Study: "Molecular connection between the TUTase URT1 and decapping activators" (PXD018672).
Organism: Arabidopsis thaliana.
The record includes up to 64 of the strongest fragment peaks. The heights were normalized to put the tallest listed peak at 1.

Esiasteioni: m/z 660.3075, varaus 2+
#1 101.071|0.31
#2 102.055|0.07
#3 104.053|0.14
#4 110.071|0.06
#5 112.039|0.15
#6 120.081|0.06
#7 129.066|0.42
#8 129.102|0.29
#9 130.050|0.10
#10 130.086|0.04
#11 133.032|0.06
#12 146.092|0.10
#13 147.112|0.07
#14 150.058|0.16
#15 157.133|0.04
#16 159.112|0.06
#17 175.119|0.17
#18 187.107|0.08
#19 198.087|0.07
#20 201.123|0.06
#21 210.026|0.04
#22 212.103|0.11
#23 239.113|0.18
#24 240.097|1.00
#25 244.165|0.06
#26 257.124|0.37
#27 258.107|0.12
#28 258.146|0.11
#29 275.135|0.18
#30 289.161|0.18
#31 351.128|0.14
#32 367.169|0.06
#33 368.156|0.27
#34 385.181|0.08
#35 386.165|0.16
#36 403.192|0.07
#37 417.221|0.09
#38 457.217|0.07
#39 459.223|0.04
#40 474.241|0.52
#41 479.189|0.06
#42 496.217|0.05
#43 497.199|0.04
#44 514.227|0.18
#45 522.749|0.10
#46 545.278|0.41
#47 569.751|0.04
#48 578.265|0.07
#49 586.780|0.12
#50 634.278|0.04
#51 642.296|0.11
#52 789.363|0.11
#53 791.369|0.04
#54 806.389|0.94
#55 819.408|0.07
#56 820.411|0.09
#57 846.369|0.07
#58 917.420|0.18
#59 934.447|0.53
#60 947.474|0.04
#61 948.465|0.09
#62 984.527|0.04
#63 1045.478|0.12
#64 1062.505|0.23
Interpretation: (ac)-SQQQFNAGQNR (firm)
Modifications: acetylation on the N-terminus; Chemical formula: C53H82N20O20; Monoisotopic mass: 1318.6014 Da; Precursor mass error: -0.7 ppm; Intensity explained: 69%; Measured neutral mass: 1318.600 Da; Stretches of unproven order: F5-N6
Fragment annotation:
101.071 imm Q
102.055 a1+
120.081 imm F
129.066 internal AG
130.050 b1+
175.119 y1+
240.097 b2-H2O+
257.124 internal QQ
258.107 b2+
289.161 y2+
368.156 b3-H2O+
385.181 internal QQQ
386.165 b3+
417.221 y3+
457.217 y4-NH3+
474.241 y4+
496.217 b4-H2O+
497.199 b4-NH3+
514.227 b4+
545.278 y5+
642.296 y6-NH3+
789.363 y7-NH3+
806.389 y7+
846.369 b7+
917.420 y8-NH3+
934.447 y8+
1045.478 y9-NH3+
1062.505 y9+